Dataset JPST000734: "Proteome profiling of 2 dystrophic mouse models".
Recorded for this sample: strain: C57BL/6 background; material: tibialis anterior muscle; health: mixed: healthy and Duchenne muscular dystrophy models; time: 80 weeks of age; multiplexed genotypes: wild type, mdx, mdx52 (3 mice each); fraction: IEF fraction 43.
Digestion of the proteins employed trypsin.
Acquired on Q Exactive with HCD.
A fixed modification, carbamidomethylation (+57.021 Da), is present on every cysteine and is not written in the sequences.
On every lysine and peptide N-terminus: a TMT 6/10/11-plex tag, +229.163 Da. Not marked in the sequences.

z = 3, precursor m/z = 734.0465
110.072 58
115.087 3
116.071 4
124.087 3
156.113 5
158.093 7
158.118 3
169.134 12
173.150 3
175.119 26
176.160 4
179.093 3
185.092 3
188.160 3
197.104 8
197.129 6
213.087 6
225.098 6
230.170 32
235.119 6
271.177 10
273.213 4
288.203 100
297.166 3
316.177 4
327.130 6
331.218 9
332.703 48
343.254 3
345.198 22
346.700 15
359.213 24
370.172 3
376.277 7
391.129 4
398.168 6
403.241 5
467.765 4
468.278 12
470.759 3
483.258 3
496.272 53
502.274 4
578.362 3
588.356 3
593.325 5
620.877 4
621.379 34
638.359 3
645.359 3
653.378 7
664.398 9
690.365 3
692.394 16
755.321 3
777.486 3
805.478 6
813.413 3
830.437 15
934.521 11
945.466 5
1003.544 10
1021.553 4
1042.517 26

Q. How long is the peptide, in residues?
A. Peptide length = 17 residues.

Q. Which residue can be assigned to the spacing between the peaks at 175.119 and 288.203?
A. The separation is 113.084, consistent with leucine or isoleucine (L/I) at residue mass 113.084.

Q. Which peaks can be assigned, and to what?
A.
- 175.119: y1+
- 288.203: y2+
- 645.359: y5+
- 830.437: y7+
- 945.466: y8+
- 1042.517: y9+
- 359.213: b1+
- 496.272: b2+
- 593.325: b3+
- 297.166: b3++
- 692.394: b4+
- 346.700: b4++
- 805.478: b5+
- 403.241: b5++
- 934.521: b6+
- 467.765: b6++
- 1021.553: b7+
- 158.093: y1-NH3+
- 271.177: y2-NH3+
- 813.413: y7-NH3+
- 1003.544: b7-H2O+
- 502.274: b7-H2O++
- 331.218: a1+
- 468.278: a2+
- 664.398: a4+
- 777.486: a5+
- 169.134: internal PV-CO
- 185.092: internal PD-CO
- 197.104: internal SH-CO
- 197.129: internal PV
- 213.087: internal PD
- 225.098: internal SH
- 235.119: internal HP
- 327.130: internal PDN
- 398.168: internal PDNA
- 110.072: immonium H
- 230.170: whole tag

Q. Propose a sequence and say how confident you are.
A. {"EHPVIESHPDNALEDLR": "firm, 99%"}

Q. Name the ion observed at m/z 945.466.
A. At m/z 945.466: y8+, corresponding to the last 8 residues (DNALEDLR), charge 1+.

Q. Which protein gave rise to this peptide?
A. NEDD8-activating enzyme E1 regulatory subunit (Nae1, Q8VBW6), residues 168 to 184.

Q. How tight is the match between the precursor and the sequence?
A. We calculate m/z 734.0447, so the error is +2.4 ppm.